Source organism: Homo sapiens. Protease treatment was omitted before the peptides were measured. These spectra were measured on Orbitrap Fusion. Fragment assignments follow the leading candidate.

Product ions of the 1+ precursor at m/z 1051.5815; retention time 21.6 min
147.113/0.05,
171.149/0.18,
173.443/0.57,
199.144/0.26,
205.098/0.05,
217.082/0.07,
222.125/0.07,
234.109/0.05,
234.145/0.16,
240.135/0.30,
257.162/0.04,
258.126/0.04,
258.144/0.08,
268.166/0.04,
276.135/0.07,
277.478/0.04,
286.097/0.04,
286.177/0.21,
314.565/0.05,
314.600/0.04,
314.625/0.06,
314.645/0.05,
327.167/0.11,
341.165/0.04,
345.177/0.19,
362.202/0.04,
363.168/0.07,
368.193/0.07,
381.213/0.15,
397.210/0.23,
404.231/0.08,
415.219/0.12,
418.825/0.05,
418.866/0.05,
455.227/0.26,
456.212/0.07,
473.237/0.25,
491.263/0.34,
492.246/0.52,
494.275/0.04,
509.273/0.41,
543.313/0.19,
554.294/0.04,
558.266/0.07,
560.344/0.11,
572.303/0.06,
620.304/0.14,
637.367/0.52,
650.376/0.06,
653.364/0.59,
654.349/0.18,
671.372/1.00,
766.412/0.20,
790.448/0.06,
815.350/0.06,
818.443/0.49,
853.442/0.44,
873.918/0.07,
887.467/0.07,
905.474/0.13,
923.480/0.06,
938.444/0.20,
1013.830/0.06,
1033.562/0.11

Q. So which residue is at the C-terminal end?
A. Lysine [K].

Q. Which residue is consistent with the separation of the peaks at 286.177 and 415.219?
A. That is a gap of 129.042, so it matches glutamate (E) (residue mass 129.043).

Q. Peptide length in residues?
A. Length: 9 residues.

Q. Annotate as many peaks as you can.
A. 147.11 [y1], 171.15 [a2], 199.14 [b2], 217.08 [int(SE)], 234.15 [y2], 240.14 [int(EK-H2O)], 257.16 [int(KQ)], 258.14 [int(EK)], 276.14 [int(QF)], 286.18 [b3], 327.17 [int(SEK-H2O)], 345.18 [int(SEK)], 363.17 [int(QFS)], 381.21 [y3], 397.21 [b4-H2O], 404.23 [int(KQF)], 415.22 [b4], 473.24 [int(SEKQ)], 491.26 [y4-H2O], 492.25 [y4-NH3], 509.27 [y4], 543.31 [b5], 637.37 [y5], 653.36 [b6-H2O], 654.35 [b6-NH3], 671.37 [b6], 766.41 [y6], 790.45 [a7], 818.44 [b7], 853.44 [y7], 887.47 [b8-H2O], 905.47 [b8], 1033.56 [prec-H2O]

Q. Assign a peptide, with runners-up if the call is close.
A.
  VVSEKQFSK, high, 99%